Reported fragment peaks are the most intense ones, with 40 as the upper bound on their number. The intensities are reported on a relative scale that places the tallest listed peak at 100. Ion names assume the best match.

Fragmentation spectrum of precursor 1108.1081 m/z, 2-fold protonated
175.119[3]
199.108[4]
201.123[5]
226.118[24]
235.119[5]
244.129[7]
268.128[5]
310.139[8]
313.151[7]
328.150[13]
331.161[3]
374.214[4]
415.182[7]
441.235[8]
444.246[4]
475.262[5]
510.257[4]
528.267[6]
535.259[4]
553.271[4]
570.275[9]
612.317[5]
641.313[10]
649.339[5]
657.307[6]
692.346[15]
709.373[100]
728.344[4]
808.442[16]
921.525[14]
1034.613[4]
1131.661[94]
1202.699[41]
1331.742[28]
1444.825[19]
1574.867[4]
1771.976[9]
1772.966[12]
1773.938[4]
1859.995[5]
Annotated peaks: 175.119 [y1+ +R]; 374.214 [y3+ +AQ]; 475.262 [y4+ +T]; 612.317 [y5+ +H]; 709.373 [y6+ +P]; 808.442 [y7+ +V]; 921.525 [y8+ +L]; 1034.613 [y9+ +I]; 1131.661 [y10+ +P]; 1202.699 [y11+ +A]; 1331.742 [y12+ +E]; 1444.825 [y13+ +L]; 1771.976 [y16+ +PTE]; 244.129 [b3+ +GSV]; 444.246 [b5+ +IS]; 692.346 [y6-NH3+]; 226.118 [b3-H2O+]; 199.108 [internal PT]; 201.123 [internal IS]; 235.119 [internal PH]; 310.139 [internal PTE-H2O]; 328.150 [internal PTE]; 415.182 [internal SPTE]; 441.235 [internal PTEL]; 535.259 [internal PHTAQ]; 570.275 [internal PTELE]; 641.313 [internal PTELEA]; 1772.966 [y16+ M+1]
Best candidate: GSVISPTELEAPILVPHTAQR
Match confidence: probable, 95%
Modified residues: none
Theoretical neutral mass: 2214.2008 Da
Intensity explained: 89%
Bond coverage: 14 of 20
Precursor neutral mass: 2214.202 Da

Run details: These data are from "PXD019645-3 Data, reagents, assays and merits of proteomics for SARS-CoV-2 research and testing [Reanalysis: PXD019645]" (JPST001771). The sample: material: cells. The peptides result from digestion with trypsin. Spectra were acquired on Orbitrap Fusion Lumos.